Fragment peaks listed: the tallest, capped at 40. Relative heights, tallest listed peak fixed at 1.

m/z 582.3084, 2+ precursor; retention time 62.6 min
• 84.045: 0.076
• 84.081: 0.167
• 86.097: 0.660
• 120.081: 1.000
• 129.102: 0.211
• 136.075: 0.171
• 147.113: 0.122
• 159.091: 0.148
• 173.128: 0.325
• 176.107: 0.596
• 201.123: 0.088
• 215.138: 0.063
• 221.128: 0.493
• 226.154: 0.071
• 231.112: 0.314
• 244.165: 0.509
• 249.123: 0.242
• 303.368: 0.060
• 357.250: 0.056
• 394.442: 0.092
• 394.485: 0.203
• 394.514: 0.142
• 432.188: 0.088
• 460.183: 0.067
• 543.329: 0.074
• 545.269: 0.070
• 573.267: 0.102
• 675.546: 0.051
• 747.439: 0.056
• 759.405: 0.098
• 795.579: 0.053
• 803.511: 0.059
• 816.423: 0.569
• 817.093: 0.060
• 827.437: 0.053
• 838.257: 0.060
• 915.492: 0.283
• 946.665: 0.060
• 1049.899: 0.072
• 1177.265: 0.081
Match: FTVGTDWLPK - high
Mods: none
Mass error: -0.0 ppm
Intensity explained: 71%
Bond coverage: 7 of 9
Protein match: Ubiquitin carboxyl-terminal hydrolase (G4LXM5)
Residues whose order the peaks leave open: F1-T2, T5-D6
Explained peaks:
84.08 → immonium K-NH3
86.10 → immonium L/I
120.08 → immonium F
129.10 → y1-H2O
147.11 → y1
159.09 → immonium W
173.13 → int TV-CO
201.12 → int TV
221.13 → a2
226.15 → y2-H2O
231.11 → b2-H2O
244.17 → y2
249.12 → b2
357.25 → y3
460.18 → int GTDW
543.33 → y4
759.41 → y6
816.42 → y7
915.49 → y8

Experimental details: The sample was taken from Schistosoma mansoni. Recorded for this sample: material: esophageal fragment of adult worm; time: adult, 45 days after mouse infection. Peptides were generated by digestion with trypsin. The instrument used was Q Exactive HF.